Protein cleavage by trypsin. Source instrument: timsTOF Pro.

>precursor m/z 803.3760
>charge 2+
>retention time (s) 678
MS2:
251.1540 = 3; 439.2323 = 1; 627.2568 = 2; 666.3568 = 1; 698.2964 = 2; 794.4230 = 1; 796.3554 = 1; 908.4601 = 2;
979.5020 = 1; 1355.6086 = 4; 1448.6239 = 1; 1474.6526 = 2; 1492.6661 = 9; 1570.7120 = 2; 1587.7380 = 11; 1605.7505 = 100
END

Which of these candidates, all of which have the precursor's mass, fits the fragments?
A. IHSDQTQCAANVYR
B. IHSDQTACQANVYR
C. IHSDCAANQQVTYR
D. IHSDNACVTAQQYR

C. Count of matched b and y ions: 3 for A, 3 for B, 10 for C and 3 for D.

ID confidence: firm
Fragment ions: 251.1540 -> b2; 439.2323 -> y3; 627.2568 -> b6; 666.3568 -> y5; 698.2964 -> b7; 794.4230 -> y6; 908.4601 -> y7; 979.5020 -> y8; 1355.6086 -> y12; 1474.6526 -> y13-H2O; 1492.6661 -> y13; 1605.7505 -> parent